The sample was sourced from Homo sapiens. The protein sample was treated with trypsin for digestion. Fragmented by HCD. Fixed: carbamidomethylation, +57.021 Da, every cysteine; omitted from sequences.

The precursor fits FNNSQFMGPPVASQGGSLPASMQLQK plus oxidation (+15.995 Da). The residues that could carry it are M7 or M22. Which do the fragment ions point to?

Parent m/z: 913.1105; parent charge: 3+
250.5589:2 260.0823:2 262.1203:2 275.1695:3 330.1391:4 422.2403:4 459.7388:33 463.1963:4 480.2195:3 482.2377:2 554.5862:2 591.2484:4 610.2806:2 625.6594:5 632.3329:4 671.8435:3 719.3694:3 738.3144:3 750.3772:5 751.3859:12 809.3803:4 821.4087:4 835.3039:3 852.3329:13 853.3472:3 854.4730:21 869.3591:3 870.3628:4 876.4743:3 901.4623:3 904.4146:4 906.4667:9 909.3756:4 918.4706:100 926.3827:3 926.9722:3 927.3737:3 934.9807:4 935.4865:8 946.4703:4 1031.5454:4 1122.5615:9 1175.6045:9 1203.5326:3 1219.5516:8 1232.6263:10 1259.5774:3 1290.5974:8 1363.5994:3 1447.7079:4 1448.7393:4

Supporting ion data: y8 2+ at 459.7388, y11 at 1175.6045 and y12 at 1232.6263. Fit: M22, not M7. Site: M22. Peptide: FNNSQFMGPPVASQGGSLPASM(ox)QLQK.

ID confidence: confident
Fragment annotation: y2 +QK (275.17) | y6 (750.38) | y7 +A (821.41) | y8 +P (918.47) | y8 2+ (459.74) | y9 +L (1031.55) | y11 +GS (1175.60) | y12 +G (1232.63) | y14 +SQ (1447.71) | y18 2+ (906.47) | y19 2+ +G (934.98) | b2 +FN (262.12) | b4 +NS (463.20) | b5 +Q (591.25) | b6 +F (738.31) | b7 +M (869.36) | b8 +G (926.38) | b11 +PPV (1219.55) | b12 +A (1290.60) | y8-CH4SO (854.47) | y13-H2O 2+ (671.84) | b7-NH3 (852.33) | NSQ internal (330.14) | y19 2+ isotope (935.49)